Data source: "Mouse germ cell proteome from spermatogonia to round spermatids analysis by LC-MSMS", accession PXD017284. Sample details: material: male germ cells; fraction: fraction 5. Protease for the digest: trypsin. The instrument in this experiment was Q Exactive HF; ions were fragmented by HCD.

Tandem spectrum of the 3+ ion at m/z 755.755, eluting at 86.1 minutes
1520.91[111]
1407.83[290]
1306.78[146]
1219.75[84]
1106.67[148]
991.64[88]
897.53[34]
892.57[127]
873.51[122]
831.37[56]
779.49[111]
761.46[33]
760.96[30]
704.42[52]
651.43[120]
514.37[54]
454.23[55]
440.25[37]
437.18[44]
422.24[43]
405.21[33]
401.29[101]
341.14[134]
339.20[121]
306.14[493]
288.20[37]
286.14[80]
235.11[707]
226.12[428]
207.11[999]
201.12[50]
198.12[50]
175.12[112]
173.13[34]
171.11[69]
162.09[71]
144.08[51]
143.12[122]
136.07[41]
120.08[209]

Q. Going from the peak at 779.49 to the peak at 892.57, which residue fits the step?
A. The peaks are 113.08 apart, matching leucine or isoleucine (L/I) with residue mass 113.08.

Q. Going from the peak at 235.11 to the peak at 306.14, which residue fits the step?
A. For a gap of 71.03, the match is alanine (A), with residue mass 71.04.

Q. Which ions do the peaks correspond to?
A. y1 at 175.12; y2 at 288.20; y3 at 401.29; y4 at 514.37; y5 at 651.43; y6 at 779.49; y7 at 892.57; y8 at 991.64; y9 at 1106.67; y10 at 1219.75; y11 at 1306.78; y12 at 1407.83; y12++ at 704.42; y13 at 1520.91; y13++ at 760.96; y15++ at 873.51; b2 at 235.11; b3 at 306.14; b4 at 405.21; a2 at 207.11; AV-CO internal at 143.12; AV internal at 171.11; SL-CO internal at 173.13; PQ-CO internal at 198.12; SL internal at 201.12; PQ internal at 226.12; AVD internal at 286.14; PQI internal at 339.20; DPQ internal at 341.14; PQIT internal at 440.25; DPQI internal at 454.23; immonium F at 120.08; y13++ isotope at 761.46

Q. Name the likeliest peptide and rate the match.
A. SFAVDPQITSLDVLQHILIR [confident, 99%]